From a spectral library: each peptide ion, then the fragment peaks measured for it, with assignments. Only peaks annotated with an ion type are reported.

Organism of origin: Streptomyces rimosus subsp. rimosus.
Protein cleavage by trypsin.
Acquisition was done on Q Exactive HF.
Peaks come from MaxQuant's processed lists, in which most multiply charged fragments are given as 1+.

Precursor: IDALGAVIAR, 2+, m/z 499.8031
-----
72.082 | 5 = Imm-V
86.097 | 100 = Imm-L/I
157.134 | 11 = int. AL-CO
171.113 | 2 = int. LG
175.120 | 15 = y1
185.129 | 5 = int. AL
187.072 | 3 = int. DA
201.124 | 18 = a2
228.135 | 6 = int. GAV
229.119 | 59 = b2
242.150 | 3 = int. ALG
246.157 | 4 = y2
272.161 | 4 = a3
282.146 | 2 = b3-H2O
284.195 | 2 = int. AVI
300.156 | 40 = b3
313.188 | 2 = int. ALGA
341.220 | 3 = int. LGAV
342.215 | 4 = y3-NH3
357.177 | 3 = int. DALG
359.241 | 6 = y3
458.310 | 9 = y4
529.348 | 10 = y5
586.369 | 81 = y6
699.453 | 24 = y7
770.490 | 35 = y8
885.517 | 29 = y9
-----
Confidence: 0.99

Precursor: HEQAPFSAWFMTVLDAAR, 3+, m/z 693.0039
-----
158.093 | 4 = y1-NH3
159.092 | 100 = Imm-W
173.129 | 6 = int. TV-CO
175.120 | 22 = y1
201.124 | 6 = int. TV
267.110 | 8 = b2
282.134 | 5 = b5²⁺
300.164 | 5 = y3-NH3
317.194 | 41 = y3
377.158 | 7 = b3-H2O
395.170 | 7 = b3
425.698 | 6 = b8-H2O²⁺
432.222 | 23 = y4
466.206 | 39 = b4
545.307 | 49 = y5
644.376 | 35 = y6
710.326 | 12 = b6
745.424 | 73 = y7
779.349 | 29 = b7-H2O
797.357 | 9 = b7
840.409 | 9 = a8
850.384 | 21 = b8-H2O
858.450 | 12 = y8-H2O
868.398 | 83 = b8
876.464 | 75 = y8
1005.523 | 10 = y9-H2O
1023.533 | 50 = y9
1026.490 | 8 = a9
1054.479 | 44 = b9
1201.543 | 10 = b10
1209.609 | 10 = y10
-----
Confidence: 0.99

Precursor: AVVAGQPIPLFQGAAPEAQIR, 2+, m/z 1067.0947
-----
171.113 | 14 = b2
175.120 | 8 = y1
183.150 | 7 = int. PI-CO
186.087 | 3 = int. GQ
211.144 | 4 = int. PI
226.119 | 3 = int. QP
257.125 | 5 = int. AGQ
270.181 | 16 = b3
328.163 | 4 = int. QGAA
341.219 | 7 = b4
356.193 | 6 = int. VAGQ
398.238 | 6 = b5
487.301 | 5 = y4
526.301 | 8 = b6
623.353 | 3 = b7
699.379 | 10 = y13²⁺
713.395 | 20 = y6
736.440 | 3 = b8
784.434 | 8 = y7
855.471 | 3 = y8
912.493 | 14 = y9
1040.551 | 11 = y10
1187.621 | 12 = y11
1397.758 | 100 = y13
1510.835 | 3 = y14
1607.895 | 81 = y15
1792.981 | 8 = y17
-----
Confidence: 0.99